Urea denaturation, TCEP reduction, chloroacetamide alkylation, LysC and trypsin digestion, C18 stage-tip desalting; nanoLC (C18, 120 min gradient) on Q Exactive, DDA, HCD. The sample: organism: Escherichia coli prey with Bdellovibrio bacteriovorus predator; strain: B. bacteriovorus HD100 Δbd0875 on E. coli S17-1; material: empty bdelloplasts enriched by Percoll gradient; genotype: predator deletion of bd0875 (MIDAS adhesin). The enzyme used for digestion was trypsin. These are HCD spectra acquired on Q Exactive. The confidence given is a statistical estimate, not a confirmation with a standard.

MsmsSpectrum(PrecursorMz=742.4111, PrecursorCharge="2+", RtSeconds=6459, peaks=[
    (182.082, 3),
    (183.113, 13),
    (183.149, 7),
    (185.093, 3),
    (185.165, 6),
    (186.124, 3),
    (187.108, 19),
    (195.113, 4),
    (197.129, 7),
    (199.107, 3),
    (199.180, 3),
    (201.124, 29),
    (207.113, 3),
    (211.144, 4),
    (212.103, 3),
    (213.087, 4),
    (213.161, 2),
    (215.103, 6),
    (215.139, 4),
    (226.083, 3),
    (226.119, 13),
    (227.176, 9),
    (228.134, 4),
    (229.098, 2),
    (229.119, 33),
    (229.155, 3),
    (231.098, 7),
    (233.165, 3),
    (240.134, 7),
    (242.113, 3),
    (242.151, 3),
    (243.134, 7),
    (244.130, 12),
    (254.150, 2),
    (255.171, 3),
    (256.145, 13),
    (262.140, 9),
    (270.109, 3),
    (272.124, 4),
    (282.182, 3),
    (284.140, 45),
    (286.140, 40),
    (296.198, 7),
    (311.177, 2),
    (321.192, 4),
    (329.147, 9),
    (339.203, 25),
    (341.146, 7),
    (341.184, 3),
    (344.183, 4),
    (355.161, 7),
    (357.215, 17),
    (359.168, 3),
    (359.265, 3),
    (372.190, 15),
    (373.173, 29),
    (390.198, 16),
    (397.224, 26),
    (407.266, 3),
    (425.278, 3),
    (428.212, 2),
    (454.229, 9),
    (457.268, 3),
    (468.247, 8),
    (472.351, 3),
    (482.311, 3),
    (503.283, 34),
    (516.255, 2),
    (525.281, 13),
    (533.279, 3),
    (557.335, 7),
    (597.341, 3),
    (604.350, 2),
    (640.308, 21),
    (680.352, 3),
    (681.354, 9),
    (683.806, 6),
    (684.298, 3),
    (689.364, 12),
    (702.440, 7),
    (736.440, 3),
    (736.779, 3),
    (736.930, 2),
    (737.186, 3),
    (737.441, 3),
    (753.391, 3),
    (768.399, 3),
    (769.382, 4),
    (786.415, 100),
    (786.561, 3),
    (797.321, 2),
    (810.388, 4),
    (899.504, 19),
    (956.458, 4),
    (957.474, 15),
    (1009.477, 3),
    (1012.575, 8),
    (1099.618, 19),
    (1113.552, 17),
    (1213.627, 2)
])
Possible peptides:
#1 LDGVSLLPWLQDK - 99%
Elemental formula: C69H110N16O20
Intensity explained: 63%
Cleavages seen: 10 of 12
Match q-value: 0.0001
Order not shown by the fragments: L1-D2, D12-K13
Assignments:
int. LP-CO 183.149
int. VS 187.108
int. LL-CO 199.180
a_2 201.124
int. LP 211.144
int. LL 227.176
b_2 229.119
int. LQ 242.151
y_2-H2O 244.130
int. PW-CO 256.145
y_2 262.140
int. DGV 272.124
int. PW 284.140
b_3 286.140
int. GVSL 357.215
y_3-H2O 372.190
y_3-NH3 373.173
y_3 390.198
int. LPW 397.224
b_5-H2O 454.229
y_4 503.283
int. PWLQ 525.281
int. PWLQD 640.308
y_5 689.364
y_6-H2O 768.399
y_6-NH3 769.382
y_6 786.415
y_7 899.504
y_8 1012.575
y_9 1099.618